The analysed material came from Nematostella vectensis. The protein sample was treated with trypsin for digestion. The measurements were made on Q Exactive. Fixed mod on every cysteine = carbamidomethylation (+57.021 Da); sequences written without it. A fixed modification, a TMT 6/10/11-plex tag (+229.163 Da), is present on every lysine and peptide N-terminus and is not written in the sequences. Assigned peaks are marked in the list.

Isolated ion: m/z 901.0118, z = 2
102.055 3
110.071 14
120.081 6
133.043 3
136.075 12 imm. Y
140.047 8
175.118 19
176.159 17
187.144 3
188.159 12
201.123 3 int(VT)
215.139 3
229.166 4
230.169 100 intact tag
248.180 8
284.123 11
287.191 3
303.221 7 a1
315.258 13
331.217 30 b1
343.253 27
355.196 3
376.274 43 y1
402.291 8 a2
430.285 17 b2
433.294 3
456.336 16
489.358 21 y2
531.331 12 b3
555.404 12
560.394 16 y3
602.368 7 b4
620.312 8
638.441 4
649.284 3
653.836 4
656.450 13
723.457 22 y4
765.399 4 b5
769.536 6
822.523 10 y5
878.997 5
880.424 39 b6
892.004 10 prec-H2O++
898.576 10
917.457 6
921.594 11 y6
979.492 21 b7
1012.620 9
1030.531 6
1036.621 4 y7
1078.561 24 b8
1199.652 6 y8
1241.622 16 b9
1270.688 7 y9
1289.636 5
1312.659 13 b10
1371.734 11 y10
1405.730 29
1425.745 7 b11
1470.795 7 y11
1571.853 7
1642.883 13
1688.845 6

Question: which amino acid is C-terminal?
K, that is, lysine.

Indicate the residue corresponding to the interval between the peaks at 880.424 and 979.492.
The peaks are 99.068 apart, matching valine (V) with residue mass 99.068.

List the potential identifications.
TVTAM(+31.99)DVVYALK (0.90)

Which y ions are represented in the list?
y1, y2, y3, y4, y5, y6, y7, y8, y9, y10 and y11.